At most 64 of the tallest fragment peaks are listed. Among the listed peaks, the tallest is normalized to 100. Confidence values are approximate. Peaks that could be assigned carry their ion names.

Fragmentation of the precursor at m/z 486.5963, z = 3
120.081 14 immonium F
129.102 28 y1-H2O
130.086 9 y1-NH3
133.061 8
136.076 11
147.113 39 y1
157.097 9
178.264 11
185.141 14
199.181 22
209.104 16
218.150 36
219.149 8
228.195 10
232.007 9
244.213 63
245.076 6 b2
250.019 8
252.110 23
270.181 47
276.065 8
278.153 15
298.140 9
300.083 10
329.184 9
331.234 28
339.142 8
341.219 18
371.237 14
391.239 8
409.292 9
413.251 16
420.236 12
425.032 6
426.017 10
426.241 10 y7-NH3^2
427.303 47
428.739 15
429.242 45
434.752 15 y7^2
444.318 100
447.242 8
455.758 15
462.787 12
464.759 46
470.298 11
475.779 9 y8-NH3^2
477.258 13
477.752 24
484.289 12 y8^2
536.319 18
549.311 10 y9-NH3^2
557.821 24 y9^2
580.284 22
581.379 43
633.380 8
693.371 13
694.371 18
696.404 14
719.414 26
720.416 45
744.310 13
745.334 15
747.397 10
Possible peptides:
  EDVFVHQTAIK(carb)K - 0.35

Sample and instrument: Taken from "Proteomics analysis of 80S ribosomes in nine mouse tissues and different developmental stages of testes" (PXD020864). The sample analysed here came from Mus musculus. Sample conditions: material: testis; time: 4 weeks postnatal; extract: 80S ribosome (monosome) proteins. Proteins were subjected to digestion with trypsin. Instrument = Orbitrap Fusion Lumos; fragmentation = HCD.